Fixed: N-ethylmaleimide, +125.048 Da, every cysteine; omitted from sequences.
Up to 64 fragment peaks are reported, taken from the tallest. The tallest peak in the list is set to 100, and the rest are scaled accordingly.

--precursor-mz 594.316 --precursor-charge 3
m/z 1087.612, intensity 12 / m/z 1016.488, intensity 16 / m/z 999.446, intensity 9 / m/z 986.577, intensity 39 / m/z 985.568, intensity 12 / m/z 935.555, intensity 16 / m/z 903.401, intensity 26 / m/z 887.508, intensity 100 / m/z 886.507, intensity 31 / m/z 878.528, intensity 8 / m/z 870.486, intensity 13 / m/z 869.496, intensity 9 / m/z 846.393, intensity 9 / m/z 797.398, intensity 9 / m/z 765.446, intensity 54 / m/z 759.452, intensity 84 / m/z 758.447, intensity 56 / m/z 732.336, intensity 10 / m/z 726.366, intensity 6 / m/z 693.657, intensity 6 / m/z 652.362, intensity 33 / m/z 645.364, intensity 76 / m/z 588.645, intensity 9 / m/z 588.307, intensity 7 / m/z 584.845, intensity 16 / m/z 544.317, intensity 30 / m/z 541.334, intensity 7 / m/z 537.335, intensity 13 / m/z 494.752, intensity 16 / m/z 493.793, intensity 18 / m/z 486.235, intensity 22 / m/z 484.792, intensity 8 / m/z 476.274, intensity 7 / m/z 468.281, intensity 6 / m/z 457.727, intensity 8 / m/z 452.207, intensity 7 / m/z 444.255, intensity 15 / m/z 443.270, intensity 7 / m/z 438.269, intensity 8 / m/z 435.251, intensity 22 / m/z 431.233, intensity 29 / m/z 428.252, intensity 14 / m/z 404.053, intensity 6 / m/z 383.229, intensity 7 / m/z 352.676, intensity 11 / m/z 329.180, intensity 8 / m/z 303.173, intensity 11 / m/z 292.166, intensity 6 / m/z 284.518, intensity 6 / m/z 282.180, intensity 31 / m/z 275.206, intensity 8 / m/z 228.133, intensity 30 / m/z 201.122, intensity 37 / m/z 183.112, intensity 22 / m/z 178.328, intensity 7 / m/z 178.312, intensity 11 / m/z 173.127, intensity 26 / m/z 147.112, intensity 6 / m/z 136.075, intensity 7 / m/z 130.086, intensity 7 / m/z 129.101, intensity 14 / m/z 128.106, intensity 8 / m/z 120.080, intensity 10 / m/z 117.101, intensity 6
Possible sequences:
* GGGERQFNGLLDVYKK, probability 99%
Monoisotopic mass: 1779.9268 Da | Backbone bonds with an ion: 9 of 15 | Measured neutral mass: 1779.926 Da | Stretches of unproven order: G1-F7
Annotation: 120.080 is Imm-F | 129.101 is y1-H2O | 130.086 is y1-NH3 | 136.075 is Imm-Y | 147.112 is y1 | 275.206 is y2 | 383.229 is y6(2+) | 438.269 is y3 | 452.207 is b9(2+) | 468.281 is y8(2+) | 537.335 is y4 | 588.307 is prec-H2O(3+) | 588.645 is prec-NH3(3+) | 652.362 is y5 | 732.336 is b7 | 765.446 is y6 | 846.393 is b8 | 878.528 is y7 | 903.401 is b9 | 935.555 is y8 | 999.446 is b10-NH3 | 1016.488 is b10

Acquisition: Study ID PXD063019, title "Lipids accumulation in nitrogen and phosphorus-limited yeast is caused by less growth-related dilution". The study covers Yarrowia lipolytica and Rhodotorula toruloides. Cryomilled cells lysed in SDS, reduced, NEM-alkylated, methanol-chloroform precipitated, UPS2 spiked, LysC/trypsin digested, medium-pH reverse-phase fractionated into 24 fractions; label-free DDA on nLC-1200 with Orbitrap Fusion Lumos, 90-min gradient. For digestion, trypsin was used. How were the ions fragmented? By HCD.